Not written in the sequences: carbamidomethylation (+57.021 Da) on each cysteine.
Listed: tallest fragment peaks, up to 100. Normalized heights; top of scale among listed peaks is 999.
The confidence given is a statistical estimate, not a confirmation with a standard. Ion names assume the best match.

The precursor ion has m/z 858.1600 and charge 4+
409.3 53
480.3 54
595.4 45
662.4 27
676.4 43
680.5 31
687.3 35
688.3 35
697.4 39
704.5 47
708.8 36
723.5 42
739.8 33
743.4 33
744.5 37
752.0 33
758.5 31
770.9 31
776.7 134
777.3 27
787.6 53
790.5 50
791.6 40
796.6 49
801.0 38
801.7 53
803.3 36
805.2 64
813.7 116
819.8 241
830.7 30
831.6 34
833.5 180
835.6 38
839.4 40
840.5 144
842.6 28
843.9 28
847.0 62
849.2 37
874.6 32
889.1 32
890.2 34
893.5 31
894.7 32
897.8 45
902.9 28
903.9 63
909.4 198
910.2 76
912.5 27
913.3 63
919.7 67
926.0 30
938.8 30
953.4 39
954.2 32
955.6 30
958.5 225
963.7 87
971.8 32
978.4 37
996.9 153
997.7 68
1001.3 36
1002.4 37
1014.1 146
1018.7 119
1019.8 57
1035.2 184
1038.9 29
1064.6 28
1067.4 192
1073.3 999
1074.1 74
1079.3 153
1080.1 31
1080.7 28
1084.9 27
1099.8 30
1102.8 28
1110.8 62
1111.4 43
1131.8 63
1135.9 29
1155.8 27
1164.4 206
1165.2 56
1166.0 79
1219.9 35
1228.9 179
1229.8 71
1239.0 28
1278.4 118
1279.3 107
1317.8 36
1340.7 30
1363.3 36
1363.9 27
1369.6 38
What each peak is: 409.3 y3, 480.3 y4, 595.4 y5, 704.5 b6, 776.7 y21+++, 813.7 y22-H2O+++ or y22-NH3+++, 819.8 y22+++, 909.4 y25+++, 958.5 y26+++, 996.9 y27+++, 1035.2 y28+++, 1073.3 y29+++, 1079.3 y19++, 1164.4 y21++ or y10-NH3, 1228.9 y22++, 1278.4 y23++
Best candidate: VLNDDFGLVEGLMTTIHAYTGDQNTQDAPHR via the M+1 peak - 40% / VLNDDFGLVEGLMTTIHAYTGDQN(deam)TQDAPHR - 25% / VLNDDFGLVEGLMTTIHAYTGDQ(deam)NTQDAPHR - 15%
Precursor neutral mass: 3428.611 Da (M+1 peak)

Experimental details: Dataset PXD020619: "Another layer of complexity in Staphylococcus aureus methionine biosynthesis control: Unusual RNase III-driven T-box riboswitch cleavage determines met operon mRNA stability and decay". The sample analysed here came from Staphylococcus aureus subsp. aureus str. Newman. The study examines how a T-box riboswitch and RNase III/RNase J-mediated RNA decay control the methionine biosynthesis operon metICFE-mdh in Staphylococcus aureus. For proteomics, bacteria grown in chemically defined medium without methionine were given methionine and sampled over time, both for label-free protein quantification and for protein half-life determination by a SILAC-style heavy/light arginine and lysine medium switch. Digestion was done with trypsin. Acquired with CID fragmentation. Fragment masses are of low resolution, good to about 0.5 m/z.